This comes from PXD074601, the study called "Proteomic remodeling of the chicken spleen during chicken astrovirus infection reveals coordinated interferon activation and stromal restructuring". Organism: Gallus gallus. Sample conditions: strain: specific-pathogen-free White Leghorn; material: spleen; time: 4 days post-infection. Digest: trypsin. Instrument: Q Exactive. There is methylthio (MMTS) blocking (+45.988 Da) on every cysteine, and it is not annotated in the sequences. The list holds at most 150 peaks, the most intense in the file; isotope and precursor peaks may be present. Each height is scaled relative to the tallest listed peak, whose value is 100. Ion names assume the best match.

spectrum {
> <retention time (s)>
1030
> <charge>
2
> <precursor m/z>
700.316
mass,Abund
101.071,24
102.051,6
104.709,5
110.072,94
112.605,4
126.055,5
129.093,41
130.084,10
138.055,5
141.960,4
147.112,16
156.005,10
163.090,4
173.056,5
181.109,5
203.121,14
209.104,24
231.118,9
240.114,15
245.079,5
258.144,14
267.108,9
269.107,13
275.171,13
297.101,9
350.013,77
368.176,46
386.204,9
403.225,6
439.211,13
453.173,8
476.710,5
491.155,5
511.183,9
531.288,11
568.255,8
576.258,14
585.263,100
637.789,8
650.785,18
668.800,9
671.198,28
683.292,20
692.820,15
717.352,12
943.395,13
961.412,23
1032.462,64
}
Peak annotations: 101.071 -> Q immonium; 110.072 -> H immonium; 147.112 -> y1; 173.056 -> internal DG; 181.109 -> internal HA-CO; 203.121 -> a2; 209.104 -> internal HA; 231.118 -> b2; 245.079 -> internal ED; 258.144 -> y2-NH3; 269.107 -> internal MH; 275.171 -> y2; 368.176 -> b3; 386.204 -> y3-NH3; 403.225 -> y3; 439.211 -> b4; 453.173 -> internal HAED; 531.288 -> y4; 568.255 -> b5; 576.258 -> y10-H2O++; 585.263 -> y10++; 650.785 -> y11++; 683.292 -> b6; 717.352 -> y6; 961.412 -> y8; 1032.462 -> y9
Candidates:
- VMHAEDGEQQQK: 99%
Elemental formula: C56H90N18O22S | Intensity explained: 67% | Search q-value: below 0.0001 | Organism: Gallus gallus | Observed mass: 1398.617 Da